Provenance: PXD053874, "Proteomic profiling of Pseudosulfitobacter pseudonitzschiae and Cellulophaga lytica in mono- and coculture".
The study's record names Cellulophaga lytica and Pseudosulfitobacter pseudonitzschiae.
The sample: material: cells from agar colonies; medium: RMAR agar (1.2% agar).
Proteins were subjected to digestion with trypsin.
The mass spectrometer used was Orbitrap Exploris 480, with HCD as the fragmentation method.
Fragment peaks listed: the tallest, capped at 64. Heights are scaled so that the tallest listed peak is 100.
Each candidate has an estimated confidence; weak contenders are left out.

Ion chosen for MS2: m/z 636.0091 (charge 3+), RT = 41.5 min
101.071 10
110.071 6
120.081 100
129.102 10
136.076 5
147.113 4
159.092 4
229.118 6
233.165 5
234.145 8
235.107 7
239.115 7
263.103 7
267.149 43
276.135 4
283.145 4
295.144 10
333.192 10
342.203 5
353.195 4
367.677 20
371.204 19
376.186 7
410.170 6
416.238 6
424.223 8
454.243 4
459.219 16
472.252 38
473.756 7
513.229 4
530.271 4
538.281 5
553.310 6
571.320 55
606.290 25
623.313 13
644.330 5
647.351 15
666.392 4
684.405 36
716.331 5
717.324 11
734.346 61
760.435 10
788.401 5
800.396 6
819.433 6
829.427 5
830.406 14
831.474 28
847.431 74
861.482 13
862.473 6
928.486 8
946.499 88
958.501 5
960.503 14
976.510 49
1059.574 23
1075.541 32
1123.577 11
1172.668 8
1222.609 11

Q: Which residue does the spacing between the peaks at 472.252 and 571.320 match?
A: gap=99.068; residue=valine (V); residue mass=99.068

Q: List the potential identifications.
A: KSNEFQLIDFLVTHSK (0.99)

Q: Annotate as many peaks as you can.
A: y1 147.113 | y2 234.145 | y3 371.204 | y4 472.252 | y5 571.320 | y6 684.405 | y7 831.474 | y7^2+ 416.238 | y8 946.499 | y8^2+ 473.756 | y9 1059.574 | y10 1172.668 | b4 459.219 | b5 606.290 | b6 734.346 | b6^2+ 367.677 | b7 847.431 | b7^2+ 424.223 | b9 1075.541 | b10 1222.609 | y1-H2O 129.102 | y3-H2O 353.195 | y4-H2O 454.243 | y5-H2O 553.310 | y6-H2O 666.392 | y8-H2O 928.486 | b6-H2O 716.331 | b6-NH3 717.324 | b7-H2O 829.427 | b7-NH3 830.406 | a7 819.433 | internal ID 229.118 | internal DF-CO 235.107 | internal TH 239.115 | internal DF 263.103 | internal FQ 276.135 | internal LID 342.203 | internal IDF 376.186 | Q immonium 101.071 | H immonium 110.071 | F immonium 120.081